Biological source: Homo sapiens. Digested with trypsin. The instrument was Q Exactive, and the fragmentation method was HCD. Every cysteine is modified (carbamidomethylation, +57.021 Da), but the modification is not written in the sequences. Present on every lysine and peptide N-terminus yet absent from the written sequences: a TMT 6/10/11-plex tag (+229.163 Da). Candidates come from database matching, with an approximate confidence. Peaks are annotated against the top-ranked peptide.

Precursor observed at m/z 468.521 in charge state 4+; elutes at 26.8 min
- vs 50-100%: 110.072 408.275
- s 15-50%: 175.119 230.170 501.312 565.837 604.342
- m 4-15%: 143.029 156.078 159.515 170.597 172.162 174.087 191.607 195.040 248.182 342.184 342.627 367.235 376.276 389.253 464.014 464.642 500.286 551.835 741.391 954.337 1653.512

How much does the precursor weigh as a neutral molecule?
1870.055 Da, where the mass equals 4 times (m/z − 1.00728).

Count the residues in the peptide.
Residue count: 11.

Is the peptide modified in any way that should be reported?
No, none to report.

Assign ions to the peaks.
110.072 → Imm-H
175.119 → y(1)
230.170 → tag ion
389.253 → y(3)
408.275 → b(3)^2
464.014 → precursor-H2O^4
500.286 → y(4)-NH3
501.312 → b(4)^2
565.837 → b(5)^2
604.342 → y(5)
741.391 → y(6)

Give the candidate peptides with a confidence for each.
LKDWEHSQTLR
Probability: 99%

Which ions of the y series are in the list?
y1, y3, y5 and y6.

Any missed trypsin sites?
1 found, after K2.